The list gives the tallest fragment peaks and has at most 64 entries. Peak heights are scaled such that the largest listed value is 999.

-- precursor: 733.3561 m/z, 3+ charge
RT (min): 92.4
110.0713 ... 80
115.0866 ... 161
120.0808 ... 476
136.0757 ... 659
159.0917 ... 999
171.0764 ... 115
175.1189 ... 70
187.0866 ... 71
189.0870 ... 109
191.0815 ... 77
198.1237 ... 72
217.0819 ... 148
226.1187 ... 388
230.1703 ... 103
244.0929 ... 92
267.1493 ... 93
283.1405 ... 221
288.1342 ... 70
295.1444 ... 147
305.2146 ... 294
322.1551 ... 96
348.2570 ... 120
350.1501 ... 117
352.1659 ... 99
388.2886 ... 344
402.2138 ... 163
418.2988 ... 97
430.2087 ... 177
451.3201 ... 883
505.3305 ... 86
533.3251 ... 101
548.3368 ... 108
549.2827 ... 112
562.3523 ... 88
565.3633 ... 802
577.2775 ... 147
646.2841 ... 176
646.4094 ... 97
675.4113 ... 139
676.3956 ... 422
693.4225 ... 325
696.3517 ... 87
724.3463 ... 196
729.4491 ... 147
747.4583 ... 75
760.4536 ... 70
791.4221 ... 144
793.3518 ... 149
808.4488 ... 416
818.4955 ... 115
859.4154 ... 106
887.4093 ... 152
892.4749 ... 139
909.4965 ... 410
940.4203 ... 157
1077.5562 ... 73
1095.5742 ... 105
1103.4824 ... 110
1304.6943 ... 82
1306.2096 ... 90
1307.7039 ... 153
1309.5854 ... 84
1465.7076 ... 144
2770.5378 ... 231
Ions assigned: 451.3201 [y1 +K[TMTpro]], 565.3633 [y2 +N], 693.4225 [y3 +Q], 808.4488 [y4 +D], 909.4965 [y5 +T], 1095.5742 [y6 +W], 217.0819 [b2 +TD], 646.2841 [b6], 793.3518 [b7 +F], 940.4203 [b8 +F], 1103.4824 [b9 +Y], 548.3368 [y2-NH3], 675.4113 [y3-H2O], 676.3956 [y3-NH3], 791.4221 [y4-NH3], 892.4749 [y5-NH3], 1077.5562 [y6-H2O], 189.0870 [a2], 198.1237 [int. PQ-CO], 226.1187 [int. PQ], 244.0929 [int. DQ], 267.1493 [int. FF-CO], 283.1405 [int. PQG], 288.1342 [int. WT], 295.1444 [int. FF], 322.1551 [int. YW-CO], 350.1501 [int. YW], 352.1659 [int. GFF], 430.2087 [int. PQGF], 577.2775 [int. PQGFF], 724.3463 [int. PQGFFF], 120.0808 [imm(F)], 136.0757 [imm(Y)], 159.0917 [imm(W)], 305.2146 [tag ion]
Putative peptide: TDPQGFFFYWTDQNK[TMTpro] 99%
Modified residues: a TMTpro tag on K15
Elemental formula: C98[13C]7H141N21[15N]2O29
Calculated monoisotopic mass: 2197.0441 Da
Precursor error: +1.1 ppm
Cleavages seen: 10 of 14
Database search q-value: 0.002
Protein's organism: Rattus norvegicus
Observed mass: 2197.046 Da
Order not fixed by the main ion series: T1-D2, P3-F6

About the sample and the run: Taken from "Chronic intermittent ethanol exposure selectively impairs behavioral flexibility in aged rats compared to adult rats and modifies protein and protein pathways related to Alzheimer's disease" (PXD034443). organism=Rattus norvegicus. Recorded for this sample: material: hippocampus; time: aged (70 weeks old at start); tmt mix: ethanol gavage and water gavage rats; fraction: 4. Protein digestion was performed with trypsin. Source instrument: Q Exactive HF.